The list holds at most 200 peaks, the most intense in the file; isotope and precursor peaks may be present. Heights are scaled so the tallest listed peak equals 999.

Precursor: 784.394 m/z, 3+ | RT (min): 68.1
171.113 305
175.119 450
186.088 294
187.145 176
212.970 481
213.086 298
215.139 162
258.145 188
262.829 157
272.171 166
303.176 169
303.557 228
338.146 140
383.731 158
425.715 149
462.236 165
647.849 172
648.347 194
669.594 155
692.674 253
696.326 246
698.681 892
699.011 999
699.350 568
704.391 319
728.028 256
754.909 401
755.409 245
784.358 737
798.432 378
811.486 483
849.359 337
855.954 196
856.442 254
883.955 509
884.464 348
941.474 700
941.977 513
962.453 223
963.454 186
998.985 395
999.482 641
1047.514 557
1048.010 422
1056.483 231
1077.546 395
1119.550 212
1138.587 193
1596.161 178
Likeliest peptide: LGSPDDGNSTLFSLPGYRPTTR [0.99]
Calculated monoisotopic mass: 2350.1553 Da
Taxon: Bos taurus
Annotation: 175.119 y1 +R | 647.849 y11++ | 704.391 y12++ +L | 754.909 y13++ +T | 798.432 y14++ +S | 883.955 y16++ +GN | 941.474 y17++ +D | 998.985 y18++ +D | 1047.514 y19++ +P | 698.681 y19+++ | 1119.550 y21++ +GS | 171.113 b2 +LG | 258.145 b3 +S | 648.347 y11++ isotope | 699.011 y19+++ isotope | 699.350 y19+++ 2nd isotope | 755.409 y13++ isotope | 884.464 y16++ isotope | 941.977 y17++ isotope | 999.482 y18++ isotope | 1048.010 y19++ isotope

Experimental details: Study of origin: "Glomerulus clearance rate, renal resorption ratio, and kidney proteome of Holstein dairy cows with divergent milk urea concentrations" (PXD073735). The sample derives from Bos taurus. Proteins were proteolysed with trypsin. Instrument | Q Exactive HF.